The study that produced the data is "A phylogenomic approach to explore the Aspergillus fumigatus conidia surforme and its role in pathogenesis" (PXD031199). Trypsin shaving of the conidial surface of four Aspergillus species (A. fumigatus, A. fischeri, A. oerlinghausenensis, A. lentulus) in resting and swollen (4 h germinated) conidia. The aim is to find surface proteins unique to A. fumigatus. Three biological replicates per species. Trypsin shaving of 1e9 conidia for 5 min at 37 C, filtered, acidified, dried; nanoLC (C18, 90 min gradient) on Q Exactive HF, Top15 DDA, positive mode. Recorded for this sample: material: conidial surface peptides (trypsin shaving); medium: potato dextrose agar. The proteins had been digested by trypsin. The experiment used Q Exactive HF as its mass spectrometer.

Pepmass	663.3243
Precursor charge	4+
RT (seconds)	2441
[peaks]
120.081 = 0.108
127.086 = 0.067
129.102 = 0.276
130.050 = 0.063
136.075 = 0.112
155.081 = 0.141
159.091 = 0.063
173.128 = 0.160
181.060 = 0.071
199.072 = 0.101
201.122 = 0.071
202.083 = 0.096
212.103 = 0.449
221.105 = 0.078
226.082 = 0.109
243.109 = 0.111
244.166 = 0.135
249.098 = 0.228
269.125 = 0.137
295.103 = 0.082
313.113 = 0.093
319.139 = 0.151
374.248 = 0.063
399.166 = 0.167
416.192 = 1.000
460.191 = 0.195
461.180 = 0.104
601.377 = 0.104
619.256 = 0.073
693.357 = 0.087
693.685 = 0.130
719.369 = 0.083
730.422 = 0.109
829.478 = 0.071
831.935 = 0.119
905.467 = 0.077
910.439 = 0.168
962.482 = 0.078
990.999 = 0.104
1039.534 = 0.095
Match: [Acetyl]-SSNQNPGNFANRPHEEVENIARK
Assignment confidence: 90%
Formula: C110H172N38O39 | Monoisotopic mass: 2649.2644 Da | Neutral mass: 2649.268 Da | Order taken from the database: S2-N5, A10-E16, N19-I20, A21-K23
Ion assignments: 416.192 internal PGNF; 129.102 y1-H2O; 319.139 internal GNF; 269.125 internal NPG; 693.685 y18 3+ M+1; 831.935 y14 2+; 730.422 y6; 120.081 F immonium; 601.377 y5; 990.999 y17 2+; 199.072 b2-H2O; 1039.534 y18 2+; 313.113 b3-H2O; 693.357 y18 3+; 962.482 y16 2+; 905.467 y15 2+; 829.478 y7; 130.050 b1; 374.248 y3